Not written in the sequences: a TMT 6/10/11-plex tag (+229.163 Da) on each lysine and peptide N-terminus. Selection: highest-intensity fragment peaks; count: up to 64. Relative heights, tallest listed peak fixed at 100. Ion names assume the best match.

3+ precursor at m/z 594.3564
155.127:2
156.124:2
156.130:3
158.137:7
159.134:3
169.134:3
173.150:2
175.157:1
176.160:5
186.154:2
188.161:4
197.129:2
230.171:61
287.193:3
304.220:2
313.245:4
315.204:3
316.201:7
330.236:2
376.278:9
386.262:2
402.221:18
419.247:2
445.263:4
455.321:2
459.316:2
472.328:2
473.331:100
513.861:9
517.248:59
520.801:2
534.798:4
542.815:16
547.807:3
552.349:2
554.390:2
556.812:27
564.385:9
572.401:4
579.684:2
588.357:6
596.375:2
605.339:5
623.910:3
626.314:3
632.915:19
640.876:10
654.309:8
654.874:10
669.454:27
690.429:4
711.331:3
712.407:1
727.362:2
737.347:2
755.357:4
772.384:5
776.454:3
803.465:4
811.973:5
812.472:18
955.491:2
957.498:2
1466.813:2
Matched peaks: int(PV-28) at 169.134 | int(PV) at 197.129 | whole tag at 230.171 | b1 at 287.193 | y1 at 376.278 | b2 at 402.221 | y2-18 at 455.321 | int(TK) at 459.316 | y2 at 473.331 | y5^2 at 513.861 | b3 at 517.248 | b6-18^2 at 547.807 | y3-18 at 554.390 | b6^2 at 556.812 | y6^2 at 564.385 | y3 at 572.401 | precursor-18^3 at 588.357 | int(HTK) at 596.375 | b7^2 at 605.339 | y7-18^2 at 623.910 | a4 at 626.314 | y7^2 at 632.915 | b4 at 654.309 | b8^2 at 654.874 | y4 at 669.454 | y8^2 at 690.429 | a5 at 727.362 | b5-18 at 737.347 | b5 at 755.357
Putative peptide: GDDHTKPVPK 99%
Modified residues: only the fixed ones
Elemental formula: C71[13C]12H136N17[15N]3O22
Monoisotopic mass: 1780.0452 Da
Explained intensity: 74%
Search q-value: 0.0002
Stretches of unproven order: none

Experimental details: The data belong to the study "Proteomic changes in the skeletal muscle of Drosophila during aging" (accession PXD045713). Taxonomy: Drosophila melanogaster. The sample: run type: fraction series; strain: w1118; material: thorax (skeletal muscle), male; mixed conditions: age 1 week and 8 weeks; fraction: 15. Proteins were cut into peptides with trypsin. Acquisition: HCD on Orbitrap Fusion.